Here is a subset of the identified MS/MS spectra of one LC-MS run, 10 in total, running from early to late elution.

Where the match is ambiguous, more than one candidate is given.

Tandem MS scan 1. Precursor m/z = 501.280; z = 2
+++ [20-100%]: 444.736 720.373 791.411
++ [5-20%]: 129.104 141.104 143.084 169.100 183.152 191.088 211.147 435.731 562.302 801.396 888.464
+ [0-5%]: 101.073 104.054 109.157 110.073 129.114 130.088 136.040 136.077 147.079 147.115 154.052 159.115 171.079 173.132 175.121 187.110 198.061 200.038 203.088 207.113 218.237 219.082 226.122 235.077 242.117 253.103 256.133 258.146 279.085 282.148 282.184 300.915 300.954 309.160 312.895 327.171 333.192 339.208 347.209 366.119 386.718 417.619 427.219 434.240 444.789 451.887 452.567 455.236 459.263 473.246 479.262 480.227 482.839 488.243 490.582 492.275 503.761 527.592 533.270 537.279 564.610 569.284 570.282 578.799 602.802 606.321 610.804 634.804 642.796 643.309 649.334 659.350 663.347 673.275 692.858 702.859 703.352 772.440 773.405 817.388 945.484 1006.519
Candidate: IPAGTQTGTR
Estimated probability: 99%
Peak annotations:
imm. Q	101.073
imm. R	129.114
int(PA-28)	141.104
int(PA)	169.100
y1	175.121
a2	183.152
b2	211.147
int(PAG)	226.122
b3	282.184
int(PAGT)	327.171
y3	333.192
b4	339.208
y4	434.240
y9-18^2	435.731
y9^2	444.736
precursor-18^2	492.275
y5	562.302
y6	663.347
y7-17	703.352
y7	720.373
y8-18	773.405
y8	791.411
y9	888.464

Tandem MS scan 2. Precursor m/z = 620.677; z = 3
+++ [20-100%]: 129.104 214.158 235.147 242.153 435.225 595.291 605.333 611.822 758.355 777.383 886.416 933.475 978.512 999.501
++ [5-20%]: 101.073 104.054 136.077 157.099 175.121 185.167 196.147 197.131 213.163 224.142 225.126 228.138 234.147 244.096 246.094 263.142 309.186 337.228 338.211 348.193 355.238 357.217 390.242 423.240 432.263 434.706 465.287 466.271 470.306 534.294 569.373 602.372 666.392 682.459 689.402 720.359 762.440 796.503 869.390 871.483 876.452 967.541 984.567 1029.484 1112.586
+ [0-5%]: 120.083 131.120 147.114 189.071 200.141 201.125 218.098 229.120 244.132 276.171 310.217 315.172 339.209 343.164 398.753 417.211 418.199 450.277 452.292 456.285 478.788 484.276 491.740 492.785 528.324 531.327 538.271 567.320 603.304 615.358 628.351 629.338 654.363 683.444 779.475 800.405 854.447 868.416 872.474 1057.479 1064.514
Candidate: IDKIVLNMGVGDAVSNSK
Estimated probability: 99%
Peak annotations:
imm. M	104.054
y1-18	129.104
y1	147.114
a2	201.125
b2	229.120
y2	234.147
int(GDA)	244.096
b3-18	339.209
int(VGDA)	343.164
y3	348.193
b3	357.217
b7-17^2	390.242
b7^2	398.753
y4-18	417.211
y4-17	418.199
y4	435.225
b4-18	452.292
int(DKIV)	456.285
b4	470.306
b9-17^2	484.276
b9^2	492.785
y5	534.294
b5	569.373
y6	605.333
b12^2	628.351
b6	682.459
y7	720.359
y8	777.383
b7-17	779.475
b7	796.503
y9	876.452
y10	933.475
b9-17	967.541
b9	984.567
y11	1064.514
Likely co-fragmented peptide: QLLQYGDFTR (2+), giving y1 175.121, b2 242.153, y2 276.171, b3 355.238, y3 423.240, y4 538.271, y5 595.291, y6 758.355, y7 886.416, y8 999.501, y9 1112.586

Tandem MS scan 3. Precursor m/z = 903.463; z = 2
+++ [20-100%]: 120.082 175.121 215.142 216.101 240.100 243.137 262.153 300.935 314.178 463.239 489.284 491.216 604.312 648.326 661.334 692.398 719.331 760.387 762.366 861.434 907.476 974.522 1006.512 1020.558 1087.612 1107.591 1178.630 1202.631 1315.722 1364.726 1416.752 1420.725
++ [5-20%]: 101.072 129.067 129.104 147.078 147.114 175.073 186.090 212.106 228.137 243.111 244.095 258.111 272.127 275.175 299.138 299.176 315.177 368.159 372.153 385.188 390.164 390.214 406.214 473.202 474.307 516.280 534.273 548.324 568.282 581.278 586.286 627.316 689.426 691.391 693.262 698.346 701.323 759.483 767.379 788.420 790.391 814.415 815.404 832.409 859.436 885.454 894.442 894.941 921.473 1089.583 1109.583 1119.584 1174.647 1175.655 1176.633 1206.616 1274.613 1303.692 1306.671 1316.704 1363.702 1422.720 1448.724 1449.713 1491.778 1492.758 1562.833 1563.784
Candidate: SSSQTLDILVNNAGMQK
Estimated probability: 90%
Peak annotations:
imm. Q	101.072
y1-18	129.104
a2	147.078
y1	147.114
b2	175.073
int(NAG)	243.111
b3-18	244.095
y2	275.175
b4-18	372.153
b4	390.164
y3	406.214
y4	463.239
b5-18	473.202
b5	491.216
y5	534.273
b6-18	586.286
y6	648.326
b7-18	701.323
b7	719.331
y7	762.366
b8	832.409
y8	861.434
y9	974.522
y10	1087.612
y11	1202.631
y12	1315.722
y13	1416.752
Likely co-fragmented peptide: IEAAGGQASLFVGDVQSR (2+), giving y1 175.121, b2 243.137, y2 262.153, y3 390.214, y4 489.284, y5 604.312, b7 627.316, y6 661.334, y8 907.476, y9 1020.558, y10 1107.591, y11 1178.630, y14 1420.725, y15 1491.778

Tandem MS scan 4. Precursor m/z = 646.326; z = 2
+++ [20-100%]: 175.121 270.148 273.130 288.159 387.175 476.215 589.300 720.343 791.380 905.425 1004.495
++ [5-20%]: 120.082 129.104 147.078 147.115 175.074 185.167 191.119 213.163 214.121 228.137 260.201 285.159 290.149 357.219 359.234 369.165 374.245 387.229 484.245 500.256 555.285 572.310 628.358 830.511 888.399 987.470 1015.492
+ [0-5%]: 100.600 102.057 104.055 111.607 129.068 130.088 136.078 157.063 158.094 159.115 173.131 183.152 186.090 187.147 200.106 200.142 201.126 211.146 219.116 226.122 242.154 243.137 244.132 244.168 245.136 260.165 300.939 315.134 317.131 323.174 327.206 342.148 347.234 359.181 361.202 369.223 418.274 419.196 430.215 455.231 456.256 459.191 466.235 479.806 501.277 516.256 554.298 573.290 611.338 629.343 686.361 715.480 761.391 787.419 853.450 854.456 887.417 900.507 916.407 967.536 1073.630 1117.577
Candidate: SSIVNAMLGEDR
Estimated probability: 99%
Peak annotations:
imm. E	102.057
imm. M	104.055
a2	147.078
b2-18	157.063
y1-17	158.094
int(SI-28)	173.131
b2	175.074
y1	175.121
int(IV-28)	185.167
int(NA)	186.090
int(SI)	201.126
int(IV)	213.163
int(VN)	214.121
int(ML)	245.136
a3	260.165
b3-18	270.148
int(VNA)	285.159
b3	288.159
y2	290.149
int(NAM)	317.131
int(IVN)	327.206
a4	359.234
b4	387.229
y3	419.196
int(NAML)	430.215
y4-17	459.191
y4	476.215
b5-17	484.245
b5	501.277
b6-18	554.298
b6-17	555.285
b6	572.310
y5	589.300
y6	720.343
y7	791.380
y8-18	887.417
y8-17	888.399
y8	905.425
y9-17	987.470
y9	1004.495
y10	1117.577
Likely co-fragmented peptide: AFDKDAIIASLK (2+), giving y1 147.115, b2 219.116, y2 260.201, y3 347.234, y4 418.274, y7 715.480, b7 761.391, y8 830.511, y10 1073.630

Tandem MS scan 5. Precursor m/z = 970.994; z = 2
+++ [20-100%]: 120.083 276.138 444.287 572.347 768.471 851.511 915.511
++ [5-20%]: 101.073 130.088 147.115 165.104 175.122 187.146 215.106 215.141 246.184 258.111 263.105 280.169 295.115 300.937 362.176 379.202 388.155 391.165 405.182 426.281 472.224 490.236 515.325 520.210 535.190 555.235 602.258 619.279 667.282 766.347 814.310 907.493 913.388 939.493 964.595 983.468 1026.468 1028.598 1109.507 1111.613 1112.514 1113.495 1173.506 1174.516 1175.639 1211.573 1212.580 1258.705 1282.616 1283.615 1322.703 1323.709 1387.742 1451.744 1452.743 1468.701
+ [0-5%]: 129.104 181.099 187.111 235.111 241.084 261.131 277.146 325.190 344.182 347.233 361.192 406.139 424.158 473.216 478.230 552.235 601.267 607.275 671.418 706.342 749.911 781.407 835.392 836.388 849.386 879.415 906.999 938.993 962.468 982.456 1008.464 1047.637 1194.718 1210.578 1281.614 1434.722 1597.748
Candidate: VDFQEFM(ox)IM(ox)PVGAPTVK
Estimated probability: 99%
Peak annotations:
imm. Q	101.073
imm. F	120.083
y1-18	129.104
y1-17	130.088
y1	147.115
a2	187.111
b2	215.106
int(DF-28)	235.111
y2	246.184
int(QE)	258.111
int(M(ox)I)	261.131
int(DF)	263.105
int(FQ)	276.138
int(FM(ox))	295.115
int(PVGA)	325.190
y3	347.233
b3	362.176
int(DFQ)	391.165
int(FQE)	405.182
int(EFM(ox))	424.158
y4-18	426.281
y4	444.287
b4-18	472.224
b4	490.236
y5	515.325
int(DFQE)	520.210
int(FM(ox)IM(ox))	555.235
y6	572.347
b5-18	601.267
b5-17	602.258
b5	619.279
y7	671.418
b6	766.347
y8	768.471
y14-18^2	781.407
b7-64	849.386
y9-64	851.511
b7	913.388
y9	915.511
precursor-64^2	938.993
precursor-64^2+i	939.493
b8-64	962.468
y10-64	964.595
b8-18	1008.464
b8	1026.468
y10	1028.598
b9-64	1109.507
b9	1173.506
b9+i	1174.516
y11	1175.639
y12-64	1258.705
y12	1322.703
y12+i	1323.709
y13-64	1387.742
y13-17	1434.722
y13	1451.744
y13+i	1452.743
Likely co-fragmented peptide: TLEEGQAVEFEVETSDR (2+), giving y1 175.122, b2 215.141, y4 478.230, y5 607.275, y6 706.342, y7 835.392, y8 982.456, y10 1210.578, y11 1281.614

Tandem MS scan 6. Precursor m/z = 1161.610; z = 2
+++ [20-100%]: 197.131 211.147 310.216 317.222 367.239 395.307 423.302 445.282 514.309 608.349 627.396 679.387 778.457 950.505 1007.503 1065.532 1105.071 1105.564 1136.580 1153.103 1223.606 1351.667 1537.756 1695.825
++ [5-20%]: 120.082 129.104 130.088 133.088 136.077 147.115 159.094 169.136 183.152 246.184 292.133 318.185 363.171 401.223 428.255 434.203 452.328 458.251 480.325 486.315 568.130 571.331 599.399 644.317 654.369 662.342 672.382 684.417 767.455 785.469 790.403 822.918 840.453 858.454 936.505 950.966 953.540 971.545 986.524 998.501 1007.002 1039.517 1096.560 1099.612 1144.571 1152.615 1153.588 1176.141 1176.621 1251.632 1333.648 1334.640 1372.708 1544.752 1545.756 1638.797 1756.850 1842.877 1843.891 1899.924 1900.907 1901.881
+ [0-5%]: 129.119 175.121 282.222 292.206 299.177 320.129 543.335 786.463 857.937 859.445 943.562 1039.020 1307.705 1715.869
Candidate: IPVLGFGTWQSADGDVAYQAVK
Estimated probability: 99%
Peak annotations:
imm. F	120.082
y1-18	129.104
y1-17	130.088
imm. Y	136.077
y1	147.115
imm. W	159.094
int(PV-28)	169.136
a2	183.152
int(PV)	197.131
b2	211.147
y2	246.184
a3	282.222
int(YQ)	292.133
b3-18	292.206
int(QAV)	299.177
b3	310.216
y3	317.222
int(LGF)	318.185
int(AYQ)	363.171
int(PVLG)	367.239
a4	395.307
b4	423.302
y4-17	428.255
y4	445.282
a5	452.328
b5	480.325
int(PVLGF)	514.309
int(PVLGFG)	571.331
a6	599.399
y5	608.349
b6	627.396
y6	679.387
b7	684.417
b8-18	767.455
y7	778.457
b8	785.469
y9	950.505
b9-18	953.540
b9	971.545
y19^2	1007.002
y19^2+i	1007.503
y10	1065.532
y21-17^2	1096.560
b10	1099.612
y21^2	1105.071
y21^2+i	1105.564
y11	1136.580
precursor-17^2	1153.103
y12	1223.606
y13-18	1333.648
y13-17	1334.640
y13	1351.667
b13	1372.708
y14	1537.756
b15	1544.752
b15+i	1545.756
y15	1638.797
y16	1695.825
y17	1842.877
y17+i	1843.891
y18	1899.924

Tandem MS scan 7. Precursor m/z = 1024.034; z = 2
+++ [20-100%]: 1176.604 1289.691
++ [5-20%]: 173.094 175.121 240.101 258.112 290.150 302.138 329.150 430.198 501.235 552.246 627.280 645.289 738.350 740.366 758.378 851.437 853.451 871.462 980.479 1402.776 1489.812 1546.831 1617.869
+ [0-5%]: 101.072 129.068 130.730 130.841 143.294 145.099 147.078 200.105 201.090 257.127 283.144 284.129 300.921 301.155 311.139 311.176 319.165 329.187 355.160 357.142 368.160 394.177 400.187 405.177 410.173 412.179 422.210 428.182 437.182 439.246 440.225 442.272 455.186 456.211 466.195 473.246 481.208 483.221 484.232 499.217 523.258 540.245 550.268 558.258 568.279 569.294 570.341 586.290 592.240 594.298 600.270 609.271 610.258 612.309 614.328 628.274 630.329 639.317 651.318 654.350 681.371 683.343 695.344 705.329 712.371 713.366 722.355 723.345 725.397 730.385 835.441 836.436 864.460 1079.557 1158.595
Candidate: TAEQAGSIIPVEISVFDDR
Estimated probability: 99%
Peak annotations:
imm. Q	101.072
int(AG)	129.068
a2	145.099
b2	173.094
y1	175.121
int(QA)	200.105
int(AE)	201.090
int(EQ-18)	240.101
int(QAG)	257.127
int(EQ)	258.112
b3-18	284.129
y2	290.150
b3	302.138
int(AEQ-18)	311.139
int(AEQ)	329.150
int(AGSI)	329.187
int(AEQA)	400.187
y3	405.177
b4	430.198
b5-18	483.221
b5	501.235
b6-18	540.245
y4	552.246
b6	558.258
b7-18	627.280
b7	645.289
y5	651.318
a8	730.385
y6	738.350
b8-18	740.366
b8	758.378
y7	851.437
b9-18	853.451
y16-18^2	864.460
b9	871.462
y8	980.479
y9	1079.557
y10-18	1158.595
y10	1176.604
y11	1289.691
y12	1402.776
y13	1489.812
y14	1546.831
y15	1617.869

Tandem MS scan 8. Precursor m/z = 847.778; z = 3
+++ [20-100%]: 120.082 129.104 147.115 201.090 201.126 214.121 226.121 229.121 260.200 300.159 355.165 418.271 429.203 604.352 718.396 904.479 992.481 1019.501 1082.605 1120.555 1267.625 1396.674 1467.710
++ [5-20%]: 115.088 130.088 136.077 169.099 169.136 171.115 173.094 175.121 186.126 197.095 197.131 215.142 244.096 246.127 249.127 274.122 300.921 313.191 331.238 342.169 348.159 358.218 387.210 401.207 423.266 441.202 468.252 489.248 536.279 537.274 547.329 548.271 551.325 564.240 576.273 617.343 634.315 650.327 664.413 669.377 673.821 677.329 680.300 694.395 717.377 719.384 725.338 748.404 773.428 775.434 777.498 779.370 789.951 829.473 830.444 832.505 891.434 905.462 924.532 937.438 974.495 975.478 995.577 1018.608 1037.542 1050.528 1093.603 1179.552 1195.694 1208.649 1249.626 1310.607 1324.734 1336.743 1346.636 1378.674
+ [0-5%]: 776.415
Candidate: VNVDGKDYTPQEISAM(ox)ILQYIK
Estimated probability: 99%
Peak annotations:
y1-18	129.104
y1-17	130.088
imm. Y	136.077
y1	147.115
a2	186.126
b2-17	197.095
b2	214.121
y2	260.200
b3	313.191
y3	423.266
y4	551.325
y5	664.413
b12^2	673.821
y12-17^2	718.396
y13^2	775.434
y6	777.498
b8	891.434
y7	924.532
b9	992.481
y8	995.577
y9-64	1018.608
y9	1082.605
y10	1195.694
y11	1324.734
b12	1346.636
Likely co-fragmented peptide: DIAEFTDWNWSALK (2+), giving b2 229.121, b3 300.159, y3 331.238, y4 418.271, b4 429.203, b5 576.273, y5 604.352, y7 904.479, y8 1019.501, y9 1120.555, y10 1267.625, y11 1396.674, y12 1467.710

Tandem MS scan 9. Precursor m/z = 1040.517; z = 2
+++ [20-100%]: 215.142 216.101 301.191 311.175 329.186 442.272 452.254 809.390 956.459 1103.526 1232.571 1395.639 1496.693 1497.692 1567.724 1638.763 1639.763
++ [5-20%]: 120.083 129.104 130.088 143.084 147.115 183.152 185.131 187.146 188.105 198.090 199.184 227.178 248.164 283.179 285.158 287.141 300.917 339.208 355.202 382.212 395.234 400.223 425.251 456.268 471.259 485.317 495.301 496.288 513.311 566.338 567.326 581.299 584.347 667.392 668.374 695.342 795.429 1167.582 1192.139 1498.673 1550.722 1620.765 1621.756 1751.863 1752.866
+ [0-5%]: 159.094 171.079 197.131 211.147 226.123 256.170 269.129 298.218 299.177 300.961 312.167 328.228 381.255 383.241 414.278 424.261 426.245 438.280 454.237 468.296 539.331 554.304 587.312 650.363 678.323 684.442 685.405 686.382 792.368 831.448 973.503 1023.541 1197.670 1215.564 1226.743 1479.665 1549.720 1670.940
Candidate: NTLIAATYEFFNNEGFTK
Estimated probability: 99%
Peak annotations:
imm. F	120.083
y1-18	129.104
y1-17	130.088
int(AA)	143.084
y1	147.115
int(IA)	185.131
int(TL-28)	187.146
a2	188.105
int(TL-18)	197.131
b2-18	198.090
int(LI-28)	199.184
int(TL)	215.142
b2	216.101
int(LI)	227.178
y2	248.164
int(IAA)	256.170
int(LIA)	298.218
a3	301.191
b3-18	311.175
int(TLI)	328.228
b3	329.186
y3	395.234
a4	414.278
b4-18	424.261
b4	442.272
y4	452.254
a5	485.317
b5-18	495.301
b5-17	496.288
b5	513.311
b6-18	566.338
b6-17	567.326
y5	581.299
b6	584.347
b7-18	667.392
b7-17	668.374
y6-17	678.323
y6	695.342
y7-17	792.368
y7	809.390
y8	956.459
y9	1103.526
y10	1232.571
y11	1395.639
y12-17	1479.665
y12	1496.693
y12+i	1497.692
y13-18	1549.720
y13-18+i	1550.722
y13	1567.724
y14-18	1620.765
y14-18+i	1621.756
y14	1638.763
y14+i	1639.763
y15	1751.863
y15+i	1752.866

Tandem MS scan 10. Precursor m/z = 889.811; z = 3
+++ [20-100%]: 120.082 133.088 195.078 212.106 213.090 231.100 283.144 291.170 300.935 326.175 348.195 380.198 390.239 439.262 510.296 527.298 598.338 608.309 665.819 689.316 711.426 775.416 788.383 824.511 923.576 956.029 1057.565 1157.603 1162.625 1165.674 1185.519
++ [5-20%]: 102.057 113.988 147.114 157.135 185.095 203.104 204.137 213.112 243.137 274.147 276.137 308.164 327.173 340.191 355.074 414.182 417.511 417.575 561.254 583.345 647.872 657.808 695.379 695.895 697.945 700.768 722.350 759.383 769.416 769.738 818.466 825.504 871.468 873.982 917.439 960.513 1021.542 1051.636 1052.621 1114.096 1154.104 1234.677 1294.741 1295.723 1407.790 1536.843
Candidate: ETLPNAMFQVELENGAVILAHVSGK
Estimated probability: 99%
Peak annotations:
a1	102.057
imm. F	120.082
y1	147.114
a2	203.104
y2	204.137
int(PN)	212.106
b2-18	213.090
b2	231.100
int(EL)	243.137
y3-17	274.147
int(FQ)	276.137
int(PNA)	283.144
y3	291.170
b3-18	326.175
y4	390.239
int(PNAM)	414.182
y5	527.298
int(PNAMF)	561.254
y12^2	583.345
y6	598.338
b6-18	608.309
y13^2	647.872
int(PNAMFQ)	689.316
y14-17^2	695.895
y7	711.426
y22^3	775.416
y16^2	818.466
y8	824.511
y17-17^2	873.982
y9	923.576
y18^2	956.029
y19^2	1021.542
y11	1051.636
y21^2	1114.096
y22-17^2	1154.104
y22^2	1162.625
y12	1165.674
y13	1294.741
y14	1407.790
y15	1536.843

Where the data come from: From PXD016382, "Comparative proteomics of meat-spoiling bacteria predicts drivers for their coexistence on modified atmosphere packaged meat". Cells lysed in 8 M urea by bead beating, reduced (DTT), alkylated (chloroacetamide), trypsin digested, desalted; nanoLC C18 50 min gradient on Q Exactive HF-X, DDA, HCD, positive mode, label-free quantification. Sample conditions: material: bacterial cells; medium: meat simulation medium; time: exponential growth phase. Digestion enzyme: trypsin. How were the spectra acquired? On Q Exactive HF-X, using HCD.